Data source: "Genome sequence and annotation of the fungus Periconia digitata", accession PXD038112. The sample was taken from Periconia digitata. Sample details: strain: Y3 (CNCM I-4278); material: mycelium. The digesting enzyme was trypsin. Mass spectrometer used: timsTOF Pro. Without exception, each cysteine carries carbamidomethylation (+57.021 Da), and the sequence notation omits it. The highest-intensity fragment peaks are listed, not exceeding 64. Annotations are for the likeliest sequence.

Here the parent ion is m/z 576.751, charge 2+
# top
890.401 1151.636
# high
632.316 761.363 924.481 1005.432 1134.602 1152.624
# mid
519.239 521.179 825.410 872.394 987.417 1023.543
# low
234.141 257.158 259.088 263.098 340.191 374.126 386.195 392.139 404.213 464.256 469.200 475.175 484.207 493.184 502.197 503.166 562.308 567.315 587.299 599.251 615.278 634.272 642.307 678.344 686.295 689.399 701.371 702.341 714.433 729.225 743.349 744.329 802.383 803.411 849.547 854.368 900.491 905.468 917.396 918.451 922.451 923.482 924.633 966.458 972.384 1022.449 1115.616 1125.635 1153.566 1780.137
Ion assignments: y2-H2O = 257.158; int. EE = 259.088; b2 = 263.098; b3-H2O = 374.126; y3-H2O = 386.195; b3 = 392.139; y3 = 404.213; b4-H2O = 503.166; y4 = 519.239; b4 = 521.179; y5 = 632.316; b5 = 634.272; y6-H2O = 743.349; y6-NH3 = 744.329; y6 = 761.363; y7-H2O = 872.394; y7 = 890.401; y8-H2O = 987.417; y8 = 1005.432
Top hit: FDEELDEQK (99%)
Molecular formula: C49H73N11O21 | Explained intensity: 42% | Backbone bonds with an ion: 6 of 8 | Source protein: NADH:flavin oxidoreductase/NADH oxidase N-terminal domain-containing protein (PDIGIT_LOCUS4473, A0A9W4XGV1) | Protein's organism: Periconia digitata | Order not shown by the fragments: E7-K9